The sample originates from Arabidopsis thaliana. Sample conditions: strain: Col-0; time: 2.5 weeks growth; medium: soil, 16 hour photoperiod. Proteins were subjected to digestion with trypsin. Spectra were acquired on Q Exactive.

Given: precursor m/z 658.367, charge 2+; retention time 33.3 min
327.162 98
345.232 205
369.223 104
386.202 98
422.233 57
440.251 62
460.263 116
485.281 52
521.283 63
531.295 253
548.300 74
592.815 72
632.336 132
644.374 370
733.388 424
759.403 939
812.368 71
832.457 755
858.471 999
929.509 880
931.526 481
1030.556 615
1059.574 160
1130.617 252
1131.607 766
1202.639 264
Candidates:
1. IATTAVDIADVAR: almost certain, 99%
Calculated mass: 1314.7143 Da
Explained intensity: 62%
From protein: Bifunctional 3-dehydroquinate dehydratase/shikimate dehydrogenase, chloroplastic (EMB3004, Q9SQT8)
Measured neutral mass: 1314.719 Da
Fragment assignments:
327.162 98 = unassigned
345.232 205 = unassigned
369.223 104 = unassigned
386.202 98 = unassigned
422.233 57 = unassigned
440.251 62 = b5-H2O
460.263 116 = unassigned
485.281 52 = unassigned
521.283 63 = unassigned
531.295 253 = y5
548.300 74 = unassigned
592.815 72 = y12-H2O^2
632.336 132 = unassigned
644.374 370 = y6
733.388 424 = unassigned
759.403 939 = y7
812.368 71 = unassigned
832.457 755 = unassigned
858.471 999 = y8
929.509 880 = y9
931.526 481 = unassigned
1030.556 615 = y10
1059.574 160 = unassigned
1130.617 252 = unassigned
1131.607 766 = y11
1202.639 264 = y12